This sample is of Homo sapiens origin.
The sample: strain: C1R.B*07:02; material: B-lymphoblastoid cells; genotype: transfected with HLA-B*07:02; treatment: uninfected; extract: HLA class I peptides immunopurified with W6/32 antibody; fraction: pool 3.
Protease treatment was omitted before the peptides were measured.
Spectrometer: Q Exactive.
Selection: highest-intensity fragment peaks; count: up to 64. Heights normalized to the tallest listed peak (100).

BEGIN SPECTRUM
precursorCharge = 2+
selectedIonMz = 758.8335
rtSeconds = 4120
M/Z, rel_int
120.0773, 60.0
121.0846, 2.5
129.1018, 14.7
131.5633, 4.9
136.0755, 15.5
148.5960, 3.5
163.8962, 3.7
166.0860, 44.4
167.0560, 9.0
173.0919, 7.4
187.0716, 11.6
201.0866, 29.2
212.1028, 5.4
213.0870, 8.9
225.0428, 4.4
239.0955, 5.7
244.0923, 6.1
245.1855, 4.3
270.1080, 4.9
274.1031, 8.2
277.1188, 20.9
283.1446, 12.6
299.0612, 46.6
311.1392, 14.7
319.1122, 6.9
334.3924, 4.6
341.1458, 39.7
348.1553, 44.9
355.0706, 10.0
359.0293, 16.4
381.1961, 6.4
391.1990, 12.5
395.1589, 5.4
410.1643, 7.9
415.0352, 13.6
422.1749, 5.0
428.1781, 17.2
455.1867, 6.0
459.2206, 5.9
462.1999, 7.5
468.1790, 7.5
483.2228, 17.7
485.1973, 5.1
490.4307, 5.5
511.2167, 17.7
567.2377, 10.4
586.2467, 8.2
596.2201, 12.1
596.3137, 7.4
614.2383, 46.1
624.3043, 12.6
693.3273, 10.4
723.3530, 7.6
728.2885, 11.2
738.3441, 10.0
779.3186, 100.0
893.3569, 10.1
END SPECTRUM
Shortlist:
1. AEFYLNPDQSGEF	very strong
Elemental formula: C69H93N15O24; Intensity explained: 55%; Bonds covered: 7 of 12; From protein: HLA class II histocompatibility antigen, DR alpha chain (HLA-DRA, P01903); Protein positions: 35-47; Protein's organism: Homo sapiens
Marked peaks: 136.0755 -> imm(Y) | 166.0860 -> y1 | 173.0919 -> a2 | 201.0866 -> b2 | 274.1031 -> int SGE | 277.1188 -> y2-H2O | 341.1458 -> int PDQ | 348.1553 -> b3 | 391.1990 -> int YLN | 428.1781 -> int PDQS | 455.1867 -> int NPDQ | 483.2228 -> a4 | 485.1973 -> int PDQSG | 511.2167 -> b4 | 567.2377 -> y5 | 614.2383 -> int PDQSGE | 624.3043 -> b5 | 738.3441 -> b6 | 779.3186 -> y7 | 893.3569 -> y8